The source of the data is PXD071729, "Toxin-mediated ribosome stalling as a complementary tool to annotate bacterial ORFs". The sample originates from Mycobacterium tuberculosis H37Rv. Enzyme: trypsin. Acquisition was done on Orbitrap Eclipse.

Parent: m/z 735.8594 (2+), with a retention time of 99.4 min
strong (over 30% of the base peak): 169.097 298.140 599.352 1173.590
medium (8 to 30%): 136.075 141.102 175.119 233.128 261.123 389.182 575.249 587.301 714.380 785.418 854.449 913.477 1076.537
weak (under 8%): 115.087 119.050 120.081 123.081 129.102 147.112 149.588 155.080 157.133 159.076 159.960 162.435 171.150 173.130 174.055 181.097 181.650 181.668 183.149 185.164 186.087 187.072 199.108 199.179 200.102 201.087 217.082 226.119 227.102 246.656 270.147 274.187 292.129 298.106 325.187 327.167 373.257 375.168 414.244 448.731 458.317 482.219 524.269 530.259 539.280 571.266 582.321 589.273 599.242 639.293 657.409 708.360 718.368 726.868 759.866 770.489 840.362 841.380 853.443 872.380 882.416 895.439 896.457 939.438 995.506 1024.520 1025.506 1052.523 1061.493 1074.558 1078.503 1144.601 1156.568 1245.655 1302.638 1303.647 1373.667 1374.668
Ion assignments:
* 136.075 = imm. Y
* 141.102 = a2
* 159.076 = internal AD-CO
* 169.097 = b2
* 175.119 = y1
* 187.072 = internal AD
* 199.108 = internal EP-CO
* 200.102 = internal QA
* 201.087 = internal AE
* 227.102 = internal EP
* 233.128 = internal PY-CO
* 261.123 = internal PY
* 270.147 = a3
* 274.187 = y2
* 292.129 = internal YQ
* 298.140 = b3
* 373.257 = y3
* 389.182 = internal PYQ
* 448.731 = y8-NH3++
* 530.259 = y9-NH3++
* 575.249 = internal PYQAD
* 582.321 = y5-NH3
* 587.301 = y10++
* 599.352 = y5
* 714.380 = y6
* 726.868 = precursor-H2O++
* 785.418 = y7
* 872.380 = b8
* 896.457 = y8-NH3
* 913.477 = y8
* 1076.537 = y9
* 1156.568 = y10-NH3
* 1173.590 = y10
* 1302.638 = y11
* 1303.647 = y11 isotope
* 1373.667 = y12
* 1374.668 = y12 isotope
Call: PAEPYQADPEVVR (90%)
Molecular formula: C65H99N17O22 | Cleavages seen: 11 of 12 | Specificity: one end was not made by the enzyme | Residues the ladder does not order: P9-E10